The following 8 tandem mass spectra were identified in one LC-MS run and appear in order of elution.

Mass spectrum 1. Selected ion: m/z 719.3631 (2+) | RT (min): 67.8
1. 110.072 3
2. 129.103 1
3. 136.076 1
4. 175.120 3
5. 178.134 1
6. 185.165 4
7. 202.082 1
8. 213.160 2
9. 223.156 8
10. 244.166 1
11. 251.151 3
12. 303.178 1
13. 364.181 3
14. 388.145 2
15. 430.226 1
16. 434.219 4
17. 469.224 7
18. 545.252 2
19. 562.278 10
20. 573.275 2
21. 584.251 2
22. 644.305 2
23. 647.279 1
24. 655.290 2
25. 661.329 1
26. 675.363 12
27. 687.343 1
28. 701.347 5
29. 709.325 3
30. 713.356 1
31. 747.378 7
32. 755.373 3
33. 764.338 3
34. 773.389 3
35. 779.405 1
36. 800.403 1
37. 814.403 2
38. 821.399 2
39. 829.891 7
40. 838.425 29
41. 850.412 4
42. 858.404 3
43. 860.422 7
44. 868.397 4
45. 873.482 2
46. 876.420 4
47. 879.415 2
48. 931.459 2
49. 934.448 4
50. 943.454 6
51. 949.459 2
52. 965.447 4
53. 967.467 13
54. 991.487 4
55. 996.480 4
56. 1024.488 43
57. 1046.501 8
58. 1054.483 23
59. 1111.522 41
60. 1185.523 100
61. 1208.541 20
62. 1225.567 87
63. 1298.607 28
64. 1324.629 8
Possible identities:
1. IVNSGEYIQMAGR: 99%
Mods: none
Chemical formula: C61H100N18O20S
Share of listed intensity explained: 50%
Species: Toxoplasma gondii
Ion assignments: 175.120 is y1, 303.178 is y3, 434.219 is y4, 562.278 is y5, 675.363 is y6, 838.425 is y7, 967.467 is y8, 1024.488 is y9, 1111.522 is y10, 1225.567 is y11, 1324.629 is y12, 213.160 is b2, 545.252 is y5-NH3, 821.399 is y7-NH3, 949.459 is y8-H2O, 1208.541 is y11-NH3, 185.165 is a2, 202.082 is int NS, 388.145 is int NSGE, 136.076 is imm Y
Looks chimeric with: HIMGQNVADYMR (2+), giving 251.151 is b2, 469.224 is y3, 584.251 is y4, 655.290 is y5, 868.397 is y7

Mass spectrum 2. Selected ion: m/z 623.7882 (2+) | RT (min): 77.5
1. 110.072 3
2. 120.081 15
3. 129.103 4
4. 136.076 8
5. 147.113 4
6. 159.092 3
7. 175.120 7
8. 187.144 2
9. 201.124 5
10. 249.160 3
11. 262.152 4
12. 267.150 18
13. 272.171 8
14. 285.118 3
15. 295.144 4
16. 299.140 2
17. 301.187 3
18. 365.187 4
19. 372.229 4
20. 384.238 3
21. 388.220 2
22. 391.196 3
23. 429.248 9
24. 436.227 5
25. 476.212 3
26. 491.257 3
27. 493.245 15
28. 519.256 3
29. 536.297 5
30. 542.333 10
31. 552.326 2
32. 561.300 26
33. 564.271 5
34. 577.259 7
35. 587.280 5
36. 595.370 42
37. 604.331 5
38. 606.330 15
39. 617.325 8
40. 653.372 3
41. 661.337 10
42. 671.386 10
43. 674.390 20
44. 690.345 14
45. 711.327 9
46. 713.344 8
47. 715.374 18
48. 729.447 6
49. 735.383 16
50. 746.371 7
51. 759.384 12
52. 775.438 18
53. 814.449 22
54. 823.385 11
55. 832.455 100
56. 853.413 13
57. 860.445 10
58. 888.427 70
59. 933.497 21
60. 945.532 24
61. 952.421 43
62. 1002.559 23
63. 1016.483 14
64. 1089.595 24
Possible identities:
1. FFGC[Carbamidomethyl]ELGAM[Oxidation]AK: 99%
Mods: carbamidomethylation on C4 and oxidation on M9
Chemical formula: C55H83N13O16S2
Share of listed intensity explained: 28%
Species: Toxoplasma gondii
Ion assignments: 147.113 is y1, 365.187 is y3, 436.227 is y4, 493.245 is y5, 606.330 is y6, 952.421 is y9, 295.144 is b2, 129.103 is y1-H2O, 201.124 is y2-NH3, 301.187 is y3-CH4SO, 429.248 is y5-CH4SO, 542.333 is y6-CH4SO, 888.427 is y9-CH4SO, 267.150 is a2, 120.081 is imm F

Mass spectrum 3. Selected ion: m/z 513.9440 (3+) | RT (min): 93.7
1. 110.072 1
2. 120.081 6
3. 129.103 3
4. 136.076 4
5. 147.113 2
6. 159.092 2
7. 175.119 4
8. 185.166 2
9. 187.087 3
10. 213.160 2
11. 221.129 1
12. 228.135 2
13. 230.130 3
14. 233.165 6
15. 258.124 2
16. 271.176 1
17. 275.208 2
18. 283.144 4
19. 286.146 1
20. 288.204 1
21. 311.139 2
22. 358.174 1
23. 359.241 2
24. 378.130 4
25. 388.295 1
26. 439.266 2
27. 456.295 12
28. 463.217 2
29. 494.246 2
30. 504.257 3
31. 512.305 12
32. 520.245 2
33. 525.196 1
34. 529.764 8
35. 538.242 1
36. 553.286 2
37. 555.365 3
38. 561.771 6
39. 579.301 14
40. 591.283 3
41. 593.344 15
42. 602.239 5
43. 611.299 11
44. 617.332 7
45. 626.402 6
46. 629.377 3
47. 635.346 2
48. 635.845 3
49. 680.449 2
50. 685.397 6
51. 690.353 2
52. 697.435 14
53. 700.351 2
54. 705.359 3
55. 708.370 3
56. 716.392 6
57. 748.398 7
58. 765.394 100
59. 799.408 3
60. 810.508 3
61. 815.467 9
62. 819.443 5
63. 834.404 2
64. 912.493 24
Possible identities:
1. QTEQDLQAAVPALR: 90%
Mods: none
Chemical formula: C65H110N20O23
Share of listed intensity explained: 14%
Species: Toxoplasma gondii
Ion assignments: 175.119 is y1, 288.204 is y2, 359.241 is y3, 456.295 is y4, 555.365 is y5, 626.402 is y6, 697.435 is y7, 602.239 is b5, 271.176 is y2-NH3, 439.266 is y4-NH3

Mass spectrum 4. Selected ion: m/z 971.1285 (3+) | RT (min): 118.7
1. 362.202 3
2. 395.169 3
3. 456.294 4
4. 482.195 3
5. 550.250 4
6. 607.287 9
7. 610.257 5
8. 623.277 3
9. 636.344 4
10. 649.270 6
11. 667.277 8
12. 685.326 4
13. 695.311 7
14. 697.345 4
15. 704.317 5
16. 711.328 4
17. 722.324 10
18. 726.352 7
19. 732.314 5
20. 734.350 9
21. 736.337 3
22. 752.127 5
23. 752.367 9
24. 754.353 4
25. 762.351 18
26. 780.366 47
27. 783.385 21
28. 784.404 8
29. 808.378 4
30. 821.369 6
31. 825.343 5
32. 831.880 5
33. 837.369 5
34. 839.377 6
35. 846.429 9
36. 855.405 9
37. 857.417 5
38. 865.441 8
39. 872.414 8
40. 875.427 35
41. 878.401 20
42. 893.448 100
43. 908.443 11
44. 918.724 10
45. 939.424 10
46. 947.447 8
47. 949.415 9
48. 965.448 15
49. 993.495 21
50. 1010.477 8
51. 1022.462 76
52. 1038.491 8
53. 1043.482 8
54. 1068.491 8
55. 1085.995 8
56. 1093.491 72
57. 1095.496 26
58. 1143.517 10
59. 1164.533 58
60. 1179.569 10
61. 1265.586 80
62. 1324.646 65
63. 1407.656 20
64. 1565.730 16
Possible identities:
1. EQHSGAGLIPATSGPGWTAAGSGVDNMSQK: 99%
Mods: none
Chemical formula: C122H191N37O44S
Share of listed intensity explained: 59%
Species: Toxoplasma gondii
Ion assignments: 362.202 is y3, 607.287 is y5, 722.324 is y6, 821.369 is y7, 878.401 is y8, 965.448 is y9, 1022.462 is y10, 1093.491 is y11, 1164.533 is y12, 1265.586 is y13, 831.880 is y17²⁺, 395.169 is b3, 482.195 is b4, 610.257 is b6, 667.277 is b7, 780.366 is b8, 893.448 is b9, 704.317 is y6-H2O, 649.270 is b7-H2O, 762.351 is b8-H2O, 875.427 is b9-H2O, 752.367 is a8

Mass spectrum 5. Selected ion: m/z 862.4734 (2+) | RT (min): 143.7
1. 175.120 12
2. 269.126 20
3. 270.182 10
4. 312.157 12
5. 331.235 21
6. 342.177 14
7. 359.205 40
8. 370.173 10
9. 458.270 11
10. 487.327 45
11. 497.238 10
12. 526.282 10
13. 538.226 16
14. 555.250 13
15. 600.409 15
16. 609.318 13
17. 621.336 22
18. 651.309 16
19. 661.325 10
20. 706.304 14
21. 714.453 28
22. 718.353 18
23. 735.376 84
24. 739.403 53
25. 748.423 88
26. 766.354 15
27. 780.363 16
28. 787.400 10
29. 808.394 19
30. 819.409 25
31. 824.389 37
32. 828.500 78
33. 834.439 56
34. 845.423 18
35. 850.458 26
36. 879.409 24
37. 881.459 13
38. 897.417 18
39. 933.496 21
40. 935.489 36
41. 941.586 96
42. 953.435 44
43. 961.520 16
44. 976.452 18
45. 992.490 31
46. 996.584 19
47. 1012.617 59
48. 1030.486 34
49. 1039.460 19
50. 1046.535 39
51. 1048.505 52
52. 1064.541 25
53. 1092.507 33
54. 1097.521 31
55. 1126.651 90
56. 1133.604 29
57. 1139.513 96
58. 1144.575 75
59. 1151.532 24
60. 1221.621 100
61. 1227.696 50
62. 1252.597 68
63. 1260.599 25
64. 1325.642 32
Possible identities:
1. LDPGNTNALNNIGVALK: 99%
Mods: none
Chemical formula: C74H126N22O25
Share of listed intensity explained: 34%
Species: Toxoplasma gondii
Ion assignments: 331.235 is y3, 487.327 is y5, 600.409 is y6, 714.453 is y7, 828.500 is y8, 941.586 is y9, 1012.617 is y10, 1126.651 is y11, 1227.696 is y12, 748.423 is y15²⁺, 497.238 is b5, 739.403 is y15-H2O²⁺, 992.490 is b10-H2O, 269.126 is int PGN, 270.182 is int IGV, 342.177 is int LNN, 370.173 is int PGNT

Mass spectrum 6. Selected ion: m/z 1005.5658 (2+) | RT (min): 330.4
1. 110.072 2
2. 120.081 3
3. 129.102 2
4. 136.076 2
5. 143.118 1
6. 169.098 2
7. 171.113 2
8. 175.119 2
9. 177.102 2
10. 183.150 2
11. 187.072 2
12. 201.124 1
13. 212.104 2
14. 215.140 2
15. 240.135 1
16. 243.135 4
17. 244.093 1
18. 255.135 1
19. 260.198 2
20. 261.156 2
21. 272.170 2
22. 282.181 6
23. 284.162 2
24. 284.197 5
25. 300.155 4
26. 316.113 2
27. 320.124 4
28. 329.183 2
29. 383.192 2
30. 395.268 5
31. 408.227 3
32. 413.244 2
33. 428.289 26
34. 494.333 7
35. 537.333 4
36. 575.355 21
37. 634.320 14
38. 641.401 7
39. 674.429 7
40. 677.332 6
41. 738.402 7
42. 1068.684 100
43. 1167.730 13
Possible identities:
1. GLLEGEEDVPALLVFPALK: 99%
Mods: none
Chemical formula: C94H152N20O28
Share of listed intensity explained: 79%
Species: Toxoplasma gondii
Ion assignments: 260.198 is y2, 428.289 is y4, 575.355 is y5, 674.429 is y6, 1068.684 is y10, 1167.730 is y11, 171.113 is b2, 284.197 is b3, 413.244 is b4, 129.102 is y1-H2O, 143.118 is a2, 169.098 is int PA, 187.072 is int EG, 215.140 is int LE-CO, 243.135 is int LE, 282.181 is int PAL, 300.155 is int LEG, 316.113 is int EGE, 383.192 is int DVPA, 395.268 is int PALL, 494.333 is int PALLV, 641.401 is int PALLVF, 120.081 is imm F

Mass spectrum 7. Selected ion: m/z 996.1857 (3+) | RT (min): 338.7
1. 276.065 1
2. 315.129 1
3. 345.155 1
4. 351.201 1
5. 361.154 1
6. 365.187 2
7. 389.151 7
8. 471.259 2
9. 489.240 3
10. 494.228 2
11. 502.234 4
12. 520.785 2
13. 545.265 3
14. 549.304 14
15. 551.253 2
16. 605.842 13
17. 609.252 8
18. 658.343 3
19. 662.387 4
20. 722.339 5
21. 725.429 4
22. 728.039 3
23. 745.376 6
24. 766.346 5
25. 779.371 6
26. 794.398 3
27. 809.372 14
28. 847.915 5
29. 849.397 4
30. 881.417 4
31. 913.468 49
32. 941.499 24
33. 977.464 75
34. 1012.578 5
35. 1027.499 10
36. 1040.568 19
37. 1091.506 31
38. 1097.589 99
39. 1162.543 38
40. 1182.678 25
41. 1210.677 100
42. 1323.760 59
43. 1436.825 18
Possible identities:
1. LGRPTLSSEVGIIIC[Carbamidomethyl]DIANPASLDEM[Oxidation]AK: 99%
Mods: carbamidomethylation on C15 and oxidation on M26
Chemical formula: C127H216N34O44S2
Share of listed intensity explained: 94%
Species: Homo sapiens
Ion assignments: 365.187 is y3, 494.228 is y4, 609.252 is y5, 722.339 is y6, 809.372 is y7, 977.464 is y9, 489.240 is y9²⁺, 1091.506 is y10, 1162.543 is y11, 725.429 is b7, 941.499 is b9, 471.259 is b9²⁺, 1040.568 is b10, 520.785 is b10²⁺, 1097.589 is b11, 549.304 is b11²⁺, 1210.677 is b12, 605.842 is b12²⁺, 1323.760 is b13, 662.387 is b13²⁺, 1436.825 is b14, 658.343 is y6-CH4SO, 745.376 is y7-CH4SO, 913.468 is y9-CH4SO, 1027.499 is y10-CH4SO, 1012.578 is a10, 1182.678 is a12, 276.065 is int C[Carbamidomethyl]D, 389.151 is int IC[Carbamidomethyl]D, 502.234 is int IIC[Carbamidomethyl]D

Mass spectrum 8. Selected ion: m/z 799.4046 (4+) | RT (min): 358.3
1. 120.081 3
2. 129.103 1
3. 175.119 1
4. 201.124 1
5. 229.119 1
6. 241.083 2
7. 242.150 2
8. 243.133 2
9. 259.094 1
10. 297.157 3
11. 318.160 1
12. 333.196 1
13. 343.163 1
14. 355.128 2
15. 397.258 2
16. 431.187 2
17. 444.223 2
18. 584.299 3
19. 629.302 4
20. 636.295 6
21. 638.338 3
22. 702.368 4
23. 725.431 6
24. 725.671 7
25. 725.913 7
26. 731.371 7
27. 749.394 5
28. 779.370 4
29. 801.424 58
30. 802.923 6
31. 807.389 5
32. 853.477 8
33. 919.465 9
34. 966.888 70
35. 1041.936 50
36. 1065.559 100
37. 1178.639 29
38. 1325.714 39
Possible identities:
1. IQADGVFVEELEENPAQFLPDVLEDHLK: 90%
Mods: none
Chemical formula: C144H220N34O48
Share of listed intensity explained: 47%
Ion assignments: 397.258 is y3, 853.477 is y7, 1065.559 is y9, 1178.639 is y10, 1325.714 is y11, 242.150 is b2, 584.299 is b6, 731.371 is b7, 129.103 is y1-H2O, 802.923 is y14-NH3²⁺, 201.124 is int VE-CO, 229.119 is int VE, 241.083 is int EE-H2O, 243.133 is int EL, 259.094 is int EE, 297.157 is int PAQ, 343.163 is int ADGV, 444.223 is int PAQF, 120.081 is imm F

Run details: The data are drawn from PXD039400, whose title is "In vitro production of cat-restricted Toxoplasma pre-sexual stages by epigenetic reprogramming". Species listed for the study: Homo sapiens and Toxoplasma gondii RH. The sample: strain: RH AP2XII-1 mAID / AP2XI-2 mAID; material: infected human foreskin fibroblast cells; genotype: AP2XII-1 and AP2XI-2 conditional double knockdown (auxin-inducible degron); treatment: indole-3-acetic acid (AP2 depletion); time: 48 h; medium: DMEM with 10% fetal bovine serum. Protease used: trypsin. Note that the instrument was Q Exactive HF.